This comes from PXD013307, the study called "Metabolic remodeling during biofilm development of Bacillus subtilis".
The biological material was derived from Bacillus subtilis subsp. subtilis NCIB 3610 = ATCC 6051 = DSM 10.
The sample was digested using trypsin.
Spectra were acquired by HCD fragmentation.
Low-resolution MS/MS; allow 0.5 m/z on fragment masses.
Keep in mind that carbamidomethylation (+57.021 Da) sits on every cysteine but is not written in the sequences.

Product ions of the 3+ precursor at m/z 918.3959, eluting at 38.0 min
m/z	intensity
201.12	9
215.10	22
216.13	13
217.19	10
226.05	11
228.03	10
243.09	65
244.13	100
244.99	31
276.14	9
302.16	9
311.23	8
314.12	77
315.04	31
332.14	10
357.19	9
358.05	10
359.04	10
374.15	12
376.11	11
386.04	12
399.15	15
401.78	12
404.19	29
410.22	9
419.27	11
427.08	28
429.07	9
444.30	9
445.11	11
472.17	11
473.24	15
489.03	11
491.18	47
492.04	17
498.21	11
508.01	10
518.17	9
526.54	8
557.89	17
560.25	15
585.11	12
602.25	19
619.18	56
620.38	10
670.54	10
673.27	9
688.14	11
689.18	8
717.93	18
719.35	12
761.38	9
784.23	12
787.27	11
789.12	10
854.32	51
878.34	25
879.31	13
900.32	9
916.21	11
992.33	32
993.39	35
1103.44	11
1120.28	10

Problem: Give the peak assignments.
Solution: a2+ at 215.10, b2+ at 243.09, y2+ at 244.13, b3+ at 314.12, y3+ at 404.19, y4+ at 491.18, y4+ isotope at 492.04, y5-NH3+ at 602.25, y5+ at 619.18, y5+ isotope at 620.38, b6+ at 673.27, y7+ at 878.34, y7+ isotope at 879.31, y8+ at 992.33, y9-NH3+ at 1103.44

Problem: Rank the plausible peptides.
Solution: LEALMDEGGLADCGNSQNCVQSCPK, probability 99%